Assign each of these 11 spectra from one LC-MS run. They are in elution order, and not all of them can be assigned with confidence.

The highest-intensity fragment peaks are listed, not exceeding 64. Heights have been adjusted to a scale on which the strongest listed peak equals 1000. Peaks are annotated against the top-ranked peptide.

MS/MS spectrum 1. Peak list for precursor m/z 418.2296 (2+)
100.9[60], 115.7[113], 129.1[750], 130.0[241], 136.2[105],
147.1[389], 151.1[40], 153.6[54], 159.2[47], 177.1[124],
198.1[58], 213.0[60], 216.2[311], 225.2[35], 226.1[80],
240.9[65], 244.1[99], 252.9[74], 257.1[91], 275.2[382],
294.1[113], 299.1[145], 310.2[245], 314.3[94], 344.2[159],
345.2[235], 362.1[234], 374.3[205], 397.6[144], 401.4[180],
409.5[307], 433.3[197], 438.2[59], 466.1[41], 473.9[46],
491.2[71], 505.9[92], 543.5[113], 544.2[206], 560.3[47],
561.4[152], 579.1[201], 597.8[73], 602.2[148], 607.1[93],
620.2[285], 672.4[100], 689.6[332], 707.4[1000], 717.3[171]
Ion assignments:
- y1 +K, 147.1
- y2 +K, 275.2
- y3 +S, 362.1
- y4 +E, 491.2
- y6 +DT, 707.4
- b2 +KD, 244.1
- b3 +T, 345.2
- y1-H2O, 129.1
- y2-H2O, 257.1
- y3-H2O, 344.2
- b2-H2O, 226.1
- b5-NH3, 544.2
- b6-NH3, 672.4
- a2, 216.2
- precursor-H2O 2+, 409.5
First choice: KDTESKK
Conf.: likely, 80%

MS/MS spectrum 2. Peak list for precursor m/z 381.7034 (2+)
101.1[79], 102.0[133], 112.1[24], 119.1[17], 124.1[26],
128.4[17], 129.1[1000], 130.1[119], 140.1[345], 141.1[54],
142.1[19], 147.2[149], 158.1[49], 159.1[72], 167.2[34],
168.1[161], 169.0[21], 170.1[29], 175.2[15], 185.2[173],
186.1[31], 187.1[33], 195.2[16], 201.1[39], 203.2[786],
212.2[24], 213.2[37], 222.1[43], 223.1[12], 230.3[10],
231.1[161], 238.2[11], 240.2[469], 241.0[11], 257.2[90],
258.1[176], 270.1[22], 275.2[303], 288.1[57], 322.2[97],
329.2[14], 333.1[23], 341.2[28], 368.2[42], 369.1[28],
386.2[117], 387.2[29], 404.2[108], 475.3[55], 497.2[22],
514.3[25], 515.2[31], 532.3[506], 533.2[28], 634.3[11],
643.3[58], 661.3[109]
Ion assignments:
- y1 +K, 147.2
- y2 +K, 275.2
- y3 +E, 404.2
- y4 +A, 475.3
- y5 +G, 532.3
- y6 +E, 661.3
- b2 +TE, 231.1
- b3 +G, 288.1
- y1-H2O, 129.1
- y2-H2O, 257.2
- y2-NH3, 258.1
- y3-H2O, 386.2
- y5-H2O, 514.3
- y5-NH3, 515.2
- y6-H2O, 643.3
- y6-H2O 2+, 322.2
- b2-H2O, 213.2
- b3-H2O, 270.1
- b4-H2O, 341.2
- a2, 203.2
- y5 isotope, 533.2
First choice: TEGAEKK
Conf.: very likely, 95%
Mods: none | Calculated monoisotopic mass: 761.3919 Da | Precursor mass error: +0.4 ppm | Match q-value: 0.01

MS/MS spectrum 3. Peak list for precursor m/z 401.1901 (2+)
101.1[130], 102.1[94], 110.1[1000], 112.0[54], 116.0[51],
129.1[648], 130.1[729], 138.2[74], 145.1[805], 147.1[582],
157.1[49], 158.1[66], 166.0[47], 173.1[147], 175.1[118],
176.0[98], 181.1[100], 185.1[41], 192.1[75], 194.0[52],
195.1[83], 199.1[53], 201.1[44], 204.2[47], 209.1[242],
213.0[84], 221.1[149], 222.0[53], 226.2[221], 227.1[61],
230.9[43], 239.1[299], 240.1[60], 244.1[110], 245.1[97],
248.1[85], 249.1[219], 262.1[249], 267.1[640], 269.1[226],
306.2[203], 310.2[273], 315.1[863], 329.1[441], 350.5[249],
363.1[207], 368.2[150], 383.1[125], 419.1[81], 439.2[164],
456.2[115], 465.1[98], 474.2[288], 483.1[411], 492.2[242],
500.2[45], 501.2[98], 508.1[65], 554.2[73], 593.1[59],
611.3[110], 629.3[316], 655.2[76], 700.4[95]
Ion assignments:
- y1 +K, 147.1
- y2 +D, 262.1
- y3 +T, 363.1
- y4 +E, 492.2
- y5 +H, 629.3
- y5 2+, 315.1
- y6 +A, 700.4
- b2 +TA, 173.1
- b3 +H, 310.2
- b4 +E, 439.2
- b6 +TD, 655.2
- y1-H2O, 129.1
- y2-H2O, 244.1
- y4-H2O, 474.2
- y5-H2O, 611.3
- a2, 145.1
- immonium H, 110.1
First choice: TAHETDK
Conf.: very likely, 95%
Mods: none | Calculated monoisotopic mass: 800.3664 Da | Precursor mass error: -1.0 ppm | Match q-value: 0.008

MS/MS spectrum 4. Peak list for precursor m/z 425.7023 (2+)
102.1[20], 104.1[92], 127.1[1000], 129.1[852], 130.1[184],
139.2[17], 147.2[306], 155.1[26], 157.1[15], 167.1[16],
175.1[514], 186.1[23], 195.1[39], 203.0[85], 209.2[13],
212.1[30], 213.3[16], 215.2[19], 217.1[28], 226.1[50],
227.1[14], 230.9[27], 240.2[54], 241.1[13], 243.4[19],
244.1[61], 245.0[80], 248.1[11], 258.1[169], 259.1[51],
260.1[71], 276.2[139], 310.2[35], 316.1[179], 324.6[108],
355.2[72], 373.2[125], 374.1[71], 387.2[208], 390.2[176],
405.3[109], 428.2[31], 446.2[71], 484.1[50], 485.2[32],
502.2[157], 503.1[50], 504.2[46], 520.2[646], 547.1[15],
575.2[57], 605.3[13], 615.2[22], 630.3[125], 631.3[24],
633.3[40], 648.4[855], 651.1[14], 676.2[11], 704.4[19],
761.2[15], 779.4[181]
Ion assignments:
- y1 +K, 147.2
- y2 +E, 276.2
- y3 +E, 405.3
- y4 +D, 520.2
- y5 +K, 648.4
- y5 2+, 324.6
- y6 +M, 779.4
- y6 2+, 390.2
- b2 +AM, 203.0
- b4 +KD, 446.2
- b5 +E, 575.2
- y1-H2O, 129.1
- y2-H2O, 258.1
- y3-H2O, 387.2
- y4-H2O, 502.2
- y5-H2O, 630.3
- b2-NH3, 186.1
- b4-H2O, 428.2
- a2, 175.1
- immonium M, 104.1
First choice: AMKDEEK
Conf.: very likely, 95%
Mods: none | Calculated monoisotopic mass: 849.3902 Da | Precursor mass error: -0.2 ppm | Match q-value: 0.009

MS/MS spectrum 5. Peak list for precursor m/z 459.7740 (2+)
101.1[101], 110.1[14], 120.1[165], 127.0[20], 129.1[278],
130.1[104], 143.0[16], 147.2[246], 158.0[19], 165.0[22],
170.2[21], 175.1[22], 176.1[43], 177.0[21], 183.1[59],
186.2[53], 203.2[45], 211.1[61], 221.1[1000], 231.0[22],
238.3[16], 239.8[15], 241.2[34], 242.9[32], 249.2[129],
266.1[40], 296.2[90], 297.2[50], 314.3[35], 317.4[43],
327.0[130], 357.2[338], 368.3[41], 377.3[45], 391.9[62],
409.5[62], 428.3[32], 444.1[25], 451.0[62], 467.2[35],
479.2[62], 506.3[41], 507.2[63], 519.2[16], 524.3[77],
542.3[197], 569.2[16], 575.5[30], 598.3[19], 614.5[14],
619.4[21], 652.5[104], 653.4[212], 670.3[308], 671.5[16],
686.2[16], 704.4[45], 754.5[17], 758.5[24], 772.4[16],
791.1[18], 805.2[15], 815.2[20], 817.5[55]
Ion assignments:
- y1 +K, 147.2
- y3 +PI, 357.2
- y5 +GK, 542.3
- y6 +Q, 670.3
- y7 +F, 817.5
- b2 +TF, 249.2
- b3 +Q, 377.3
- y1-H2O, 129.1
- y5-H2O, 524.3
- y6-NH3, 653.4
- b2-H2O, 231.0
- a2, 221.1
- immonium F, 120.1
- y6 isotope, 671.5
First choice: TFQGKPIK
Conf.: very likely, 90%
Mods: none | Calculated monoisotopic mass: 917.5335 Da | Precursor mass error: -0.0 ppm | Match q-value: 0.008

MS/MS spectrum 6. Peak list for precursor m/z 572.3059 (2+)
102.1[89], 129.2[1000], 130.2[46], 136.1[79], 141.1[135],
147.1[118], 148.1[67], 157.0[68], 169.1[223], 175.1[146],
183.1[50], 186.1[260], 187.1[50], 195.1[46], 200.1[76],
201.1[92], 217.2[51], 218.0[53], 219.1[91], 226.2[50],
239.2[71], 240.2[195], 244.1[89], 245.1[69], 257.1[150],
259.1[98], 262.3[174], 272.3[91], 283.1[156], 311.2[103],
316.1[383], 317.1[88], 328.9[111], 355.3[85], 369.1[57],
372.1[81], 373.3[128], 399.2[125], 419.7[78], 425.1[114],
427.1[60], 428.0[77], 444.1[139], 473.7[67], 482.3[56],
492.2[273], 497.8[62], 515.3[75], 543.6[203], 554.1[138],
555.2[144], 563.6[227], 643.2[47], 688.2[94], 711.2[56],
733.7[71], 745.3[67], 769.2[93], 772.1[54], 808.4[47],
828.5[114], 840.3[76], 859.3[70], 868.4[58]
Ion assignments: no assignments
First choice: unidentified

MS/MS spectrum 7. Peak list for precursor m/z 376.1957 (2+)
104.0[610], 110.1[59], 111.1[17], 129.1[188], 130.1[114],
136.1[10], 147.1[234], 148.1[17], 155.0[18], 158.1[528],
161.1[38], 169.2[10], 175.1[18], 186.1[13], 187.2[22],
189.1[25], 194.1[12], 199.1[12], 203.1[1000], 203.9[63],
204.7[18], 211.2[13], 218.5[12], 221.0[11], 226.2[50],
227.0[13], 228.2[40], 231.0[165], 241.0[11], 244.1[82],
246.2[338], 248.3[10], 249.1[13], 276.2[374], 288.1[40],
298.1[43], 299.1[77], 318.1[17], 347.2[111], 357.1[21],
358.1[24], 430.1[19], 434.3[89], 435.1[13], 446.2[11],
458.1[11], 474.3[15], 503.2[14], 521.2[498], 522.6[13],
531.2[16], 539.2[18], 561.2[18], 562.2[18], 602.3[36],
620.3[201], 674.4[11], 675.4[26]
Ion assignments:
- y1 +K, 147.1
- y2 +V, 246.2
- y4 +GM, 434.3
- y5 +S, 521.2
- y6 +V, 620.3
- b2 +MV, 231.0
- y1-H2O, 129.1
- y2-H2O, 228.2
- y6-H2O, 602.3
- b4-H2O, 357.1
- a2, 203.1
- a4, 347.2
- y4 isotope, 435.1
First choice: MVSGMVK
Conf.: likely, 80%

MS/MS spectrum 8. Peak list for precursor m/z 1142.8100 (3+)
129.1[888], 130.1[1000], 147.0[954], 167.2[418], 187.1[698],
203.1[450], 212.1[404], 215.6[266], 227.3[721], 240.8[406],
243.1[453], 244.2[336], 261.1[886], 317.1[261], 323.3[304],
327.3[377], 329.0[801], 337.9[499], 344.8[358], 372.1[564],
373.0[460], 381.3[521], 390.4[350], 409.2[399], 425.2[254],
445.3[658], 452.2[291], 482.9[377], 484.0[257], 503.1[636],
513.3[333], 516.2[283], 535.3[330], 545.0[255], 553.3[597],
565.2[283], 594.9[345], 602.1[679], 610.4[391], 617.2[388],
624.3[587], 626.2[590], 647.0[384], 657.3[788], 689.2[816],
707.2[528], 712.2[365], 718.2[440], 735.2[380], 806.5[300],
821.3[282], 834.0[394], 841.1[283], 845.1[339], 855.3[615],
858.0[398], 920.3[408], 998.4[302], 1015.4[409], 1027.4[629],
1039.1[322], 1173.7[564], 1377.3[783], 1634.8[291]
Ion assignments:
- y1 +K, 147.0
- y2 +N, 261.1
- y4 +LE, 503.1
- y5 +V, 602.1
- y6 +S, 689.2
- y9 +PND, 1015.4
- b2 +EG, 187.1
- b4 +EE, 445.3
- y1-H2O, 129.1
- y2-H2O, 243.1
- b13 2+ or b19 3+, 718.2
- y21-H2O 3+ or y21-NH3 3+, 821.3
First choice: EGEETEGSEEDDKENDKTEEMPNDSVLENK
Conf.: very likely, 90%
Mods: none | Calculated monoisotopic mass: 3425.4060 Da | Precursor mass error: +0.6 ppm | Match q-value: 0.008

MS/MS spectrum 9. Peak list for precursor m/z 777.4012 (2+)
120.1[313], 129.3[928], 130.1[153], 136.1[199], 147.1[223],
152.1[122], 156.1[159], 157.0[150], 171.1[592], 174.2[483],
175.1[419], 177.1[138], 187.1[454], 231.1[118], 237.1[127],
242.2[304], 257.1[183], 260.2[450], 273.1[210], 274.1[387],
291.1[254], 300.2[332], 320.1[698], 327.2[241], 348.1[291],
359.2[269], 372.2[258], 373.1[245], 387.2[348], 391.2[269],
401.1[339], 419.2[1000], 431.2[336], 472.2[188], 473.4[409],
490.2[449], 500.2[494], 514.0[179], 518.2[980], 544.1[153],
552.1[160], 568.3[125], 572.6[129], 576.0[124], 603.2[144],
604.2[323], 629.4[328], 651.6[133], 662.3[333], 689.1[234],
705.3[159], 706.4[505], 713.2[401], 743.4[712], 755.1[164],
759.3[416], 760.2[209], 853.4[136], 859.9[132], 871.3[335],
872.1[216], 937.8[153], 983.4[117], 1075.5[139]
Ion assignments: no assignments
First choice: not identified

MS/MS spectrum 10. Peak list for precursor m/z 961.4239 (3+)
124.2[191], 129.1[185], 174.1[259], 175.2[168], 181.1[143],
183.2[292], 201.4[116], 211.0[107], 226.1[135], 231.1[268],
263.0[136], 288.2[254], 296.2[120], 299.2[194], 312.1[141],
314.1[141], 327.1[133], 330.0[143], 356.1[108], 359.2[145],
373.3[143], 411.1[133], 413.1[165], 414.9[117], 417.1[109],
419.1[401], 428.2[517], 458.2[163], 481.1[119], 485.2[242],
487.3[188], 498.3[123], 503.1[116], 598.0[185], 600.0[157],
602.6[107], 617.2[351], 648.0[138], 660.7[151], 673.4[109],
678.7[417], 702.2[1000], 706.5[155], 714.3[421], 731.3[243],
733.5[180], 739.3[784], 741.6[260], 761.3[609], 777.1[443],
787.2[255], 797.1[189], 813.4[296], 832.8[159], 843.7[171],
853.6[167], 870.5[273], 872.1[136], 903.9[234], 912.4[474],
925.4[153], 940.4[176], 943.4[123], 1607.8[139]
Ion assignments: no assignments
First choice: unidentified

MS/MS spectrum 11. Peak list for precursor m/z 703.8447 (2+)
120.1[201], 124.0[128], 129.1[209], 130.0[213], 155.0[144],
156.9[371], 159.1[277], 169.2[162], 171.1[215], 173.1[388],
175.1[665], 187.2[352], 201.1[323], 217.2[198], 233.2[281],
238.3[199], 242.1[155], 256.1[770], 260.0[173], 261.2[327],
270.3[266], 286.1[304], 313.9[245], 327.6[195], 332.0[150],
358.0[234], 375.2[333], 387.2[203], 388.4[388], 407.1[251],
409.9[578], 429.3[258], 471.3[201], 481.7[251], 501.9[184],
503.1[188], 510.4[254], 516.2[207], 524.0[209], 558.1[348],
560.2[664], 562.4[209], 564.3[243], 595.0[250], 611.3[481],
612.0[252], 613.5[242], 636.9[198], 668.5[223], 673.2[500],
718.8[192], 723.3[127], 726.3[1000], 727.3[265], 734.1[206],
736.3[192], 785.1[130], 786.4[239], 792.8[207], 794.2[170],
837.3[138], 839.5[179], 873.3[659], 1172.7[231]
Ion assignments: no assignments
First choice: no reliable match

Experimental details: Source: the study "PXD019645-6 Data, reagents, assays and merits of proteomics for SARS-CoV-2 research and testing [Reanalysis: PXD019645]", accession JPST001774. The enzyme used for digestion was trypsin. Data acquired on Orbitrap Fusion Lumos. Fragments were measured at unit resolution, so match them within 0.5 m/z.